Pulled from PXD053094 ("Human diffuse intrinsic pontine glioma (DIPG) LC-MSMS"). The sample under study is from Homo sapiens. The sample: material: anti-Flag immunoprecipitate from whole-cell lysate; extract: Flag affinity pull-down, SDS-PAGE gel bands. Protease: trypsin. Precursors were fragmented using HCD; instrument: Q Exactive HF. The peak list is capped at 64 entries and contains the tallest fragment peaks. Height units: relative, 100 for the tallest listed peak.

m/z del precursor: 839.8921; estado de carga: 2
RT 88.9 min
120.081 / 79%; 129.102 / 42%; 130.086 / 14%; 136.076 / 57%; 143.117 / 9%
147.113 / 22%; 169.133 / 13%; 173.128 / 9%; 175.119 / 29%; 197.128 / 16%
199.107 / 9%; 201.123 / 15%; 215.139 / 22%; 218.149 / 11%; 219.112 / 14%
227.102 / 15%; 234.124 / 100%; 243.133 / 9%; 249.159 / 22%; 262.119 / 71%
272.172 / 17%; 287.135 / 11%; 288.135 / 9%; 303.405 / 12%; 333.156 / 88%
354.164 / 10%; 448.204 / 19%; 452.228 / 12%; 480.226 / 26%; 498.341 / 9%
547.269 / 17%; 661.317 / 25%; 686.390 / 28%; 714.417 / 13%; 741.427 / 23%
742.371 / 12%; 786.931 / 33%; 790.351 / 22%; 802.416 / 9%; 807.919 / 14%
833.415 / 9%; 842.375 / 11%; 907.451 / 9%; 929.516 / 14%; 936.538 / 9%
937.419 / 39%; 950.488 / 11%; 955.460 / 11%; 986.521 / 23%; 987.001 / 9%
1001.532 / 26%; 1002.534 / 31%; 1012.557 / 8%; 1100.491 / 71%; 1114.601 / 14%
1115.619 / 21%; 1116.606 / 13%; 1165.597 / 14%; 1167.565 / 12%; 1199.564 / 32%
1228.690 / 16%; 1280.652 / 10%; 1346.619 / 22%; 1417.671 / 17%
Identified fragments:
m/z 234.124: a2+
m/z 333.156: b3+
m/z 120.081: Imm-F
m/z 1100.491: y9+
m/z 262.119: b2+
m/z 136.076: Imm-Y
m/z 129.102: y1-H2O+
m/z 937.419: y8+
m/z 1199.564: y10+
m/z 480.226: b4+
m/z 661.317: y6+
m/z 790.351: y7+
m/z 147.113: y1+
m/z 1346.619: b11+
m/z 448.204: y4+
m/z 1417.671: y12+
m/z 547.269: y5+
m/z 201.123: y2-NH3+
m/z 219.112: int(FA)
m/z 130.086: y1-NH3+
m/z 452.228: a4+
m/z 218.149: y2+
Putative IDs:
#1 [Carbamidomethyl]-GFAFVYFENVDDAK: moderate, 70%